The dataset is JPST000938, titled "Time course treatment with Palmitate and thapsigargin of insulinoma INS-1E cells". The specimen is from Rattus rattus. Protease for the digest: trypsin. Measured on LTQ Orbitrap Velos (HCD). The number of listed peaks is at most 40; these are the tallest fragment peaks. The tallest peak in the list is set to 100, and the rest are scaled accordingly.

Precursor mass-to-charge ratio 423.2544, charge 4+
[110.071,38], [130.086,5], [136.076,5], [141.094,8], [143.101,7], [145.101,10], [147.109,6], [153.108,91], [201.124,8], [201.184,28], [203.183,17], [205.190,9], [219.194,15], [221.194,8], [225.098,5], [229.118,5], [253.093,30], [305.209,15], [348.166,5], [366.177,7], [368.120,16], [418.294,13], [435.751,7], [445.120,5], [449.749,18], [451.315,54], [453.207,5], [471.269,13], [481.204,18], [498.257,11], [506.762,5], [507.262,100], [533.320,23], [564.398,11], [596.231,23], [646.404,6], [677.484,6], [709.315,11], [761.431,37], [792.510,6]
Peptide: (+304.21)-IDLDHDLIK(+304.21)
Confidence: 99%
Other candidates: nothing close
PTMs: an iTRAQ 8-plex tag on the N-terminus and an iTRAQ 8-plex tag on K9
Molecular formula: C62[13C]14H128N18[15N]2O22
Calculated monoisotopic mass: 1688.9922 Da
Precursor error: -2.2 ppm
Measured neutral mass: 1688.988 Da
Peaks accounted for: immonium H at 110.071, int DL-CO at 201.124, int DH-CO at 225.098, int DL at 229.118, int DH at 253.093, whole tag at 305.209, int LDH at 366.177, int DHD at 368.120, b1+ at 418.294, b5++ at 449.749, y1+ at 451.315, int DLDH at 481.204, b6-H2O++ at 498.257, b6++ at 507.262, b2+ at 533.320, y2+ at 564.398, b3+ at 646.404, y3+ at 677.484, b4+ at 761.431, y4+ at 792.510